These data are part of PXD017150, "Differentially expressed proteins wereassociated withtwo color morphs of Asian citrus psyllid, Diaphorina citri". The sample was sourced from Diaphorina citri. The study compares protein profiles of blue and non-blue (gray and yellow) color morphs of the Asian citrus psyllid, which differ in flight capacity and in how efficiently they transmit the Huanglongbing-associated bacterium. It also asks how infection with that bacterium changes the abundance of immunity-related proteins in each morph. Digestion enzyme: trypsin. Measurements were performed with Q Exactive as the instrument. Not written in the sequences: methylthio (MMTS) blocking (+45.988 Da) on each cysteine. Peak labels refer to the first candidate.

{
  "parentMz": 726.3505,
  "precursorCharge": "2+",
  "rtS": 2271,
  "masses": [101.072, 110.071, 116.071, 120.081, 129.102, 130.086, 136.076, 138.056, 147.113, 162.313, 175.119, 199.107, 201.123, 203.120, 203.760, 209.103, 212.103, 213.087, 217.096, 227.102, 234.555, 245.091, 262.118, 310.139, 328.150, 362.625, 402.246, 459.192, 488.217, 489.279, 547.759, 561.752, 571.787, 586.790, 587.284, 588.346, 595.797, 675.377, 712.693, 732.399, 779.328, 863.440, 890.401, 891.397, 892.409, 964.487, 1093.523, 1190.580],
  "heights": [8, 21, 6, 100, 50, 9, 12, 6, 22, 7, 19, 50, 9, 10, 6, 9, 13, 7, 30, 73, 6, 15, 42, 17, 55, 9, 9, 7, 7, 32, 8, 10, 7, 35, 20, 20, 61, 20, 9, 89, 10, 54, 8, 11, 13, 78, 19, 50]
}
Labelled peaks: 175.119 [y1 +R], 402.246 [y4 +GAV], 489.279 [y5 +S], 588.346 [y6 +V], 675.377 [y7 +S], 732.399 [y8 +G], 863.440 [y9 +M], 964.487 [y10 +T], 1093.523 [y11 +E], 1190.580 [y12 +P], 595.797 [y12^2], 262.118 [b2 +FN], 488.217 [b4 +PE], 586.790 [y12-H2O^2], 587.284 [y12-NH3^2], 245.091 [b2-NH3], 199.107 [internal PE-CO], 212.103 [internal NP], 227.102 [internal PE], 310.139 [internal PET-H2O], 328.150 [internal PET], 459.192 [internal PETM], 120.081 [F immonium]
Interpretation: FNPETMGSVSGAVR, secure, 99%
Calculated mass: 1450.6875 Da | Precursor mass error: -0.7 ppm | Matched intensity: 75% | Bond coverage: 10 of 13 | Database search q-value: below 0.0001 | Measured neutral mass: 1450.686 Da | Residues whose order the peaks leave open: F1-N2, G11-V13